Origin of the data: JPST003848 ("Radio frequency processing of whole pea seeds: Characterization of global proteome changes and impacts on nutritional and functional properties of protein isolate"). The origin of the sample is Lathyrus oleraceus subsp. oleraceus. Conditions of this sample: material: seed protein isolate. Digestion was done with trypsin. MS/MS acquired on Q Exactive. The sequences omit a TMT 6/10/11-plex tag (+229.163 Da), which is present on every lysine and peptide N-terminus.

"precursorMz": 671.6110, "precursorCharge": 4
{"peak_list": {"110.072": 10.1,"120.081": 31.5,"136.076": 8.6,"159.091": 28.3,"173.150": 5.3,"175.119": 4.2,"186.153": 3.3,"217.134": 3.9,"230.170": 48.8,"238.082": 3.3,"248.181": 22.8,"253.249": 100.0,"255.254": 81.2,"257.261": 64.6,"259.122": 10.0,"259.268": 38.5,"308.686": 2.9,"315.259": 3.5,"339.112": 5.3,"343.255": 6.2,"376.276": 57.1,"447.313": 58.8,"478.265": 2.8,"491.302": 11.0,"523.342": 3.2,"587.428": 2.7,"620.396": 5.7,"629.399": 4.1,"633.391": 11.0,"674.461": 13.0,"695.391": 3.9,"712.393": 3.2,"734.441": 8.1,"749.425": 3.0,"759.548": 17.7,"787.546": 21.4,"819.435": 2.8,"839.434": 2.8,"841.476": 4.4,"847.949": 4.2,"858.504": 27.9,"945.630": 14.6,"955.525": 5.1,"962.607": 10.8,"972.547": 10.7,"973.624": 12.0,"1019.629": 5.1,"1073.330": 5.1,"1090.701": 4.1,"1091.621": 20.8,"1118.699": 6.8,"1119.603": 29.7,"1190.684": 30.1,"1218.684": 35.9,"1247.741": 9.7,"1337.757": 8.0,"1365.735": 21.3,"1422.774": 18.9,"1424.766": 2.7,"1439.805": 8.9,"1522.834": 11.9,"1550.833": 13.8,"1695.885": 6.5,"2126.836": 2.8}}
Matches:
1. IFRPDNFVFGQSGAGNNWAK: 99%
Molecular formula: C118[13C]8H185N31[15N]2O32
Theoretical neutral mass: 2682.4072 Da
Bonds covered: 11 of 19
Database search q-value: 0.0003
Peak annotations:
376.276	y1+ +K
447.313	y2+ +A
633.391	y3+ +W
343.255	b1+ +I
858.504	b5+
972.547	b6+ +N
1218.684	b8+ +FV
1422.774	b10+ +FG
1550.833	b11+ +Q
819.435	b12++ +S
847.949	b13++ +G
308.686	y3-NH3++
629.399	b3-NH3+
841.476	b5-NH3+
955.525	b6-NH3+
478.265	b6-NH3++
839.434	b13-NH3++
315.259	a1+
1190.684	a8+
1522.834	a11+
120.081	immonium F
159.091	immonium W
230.170	tag ion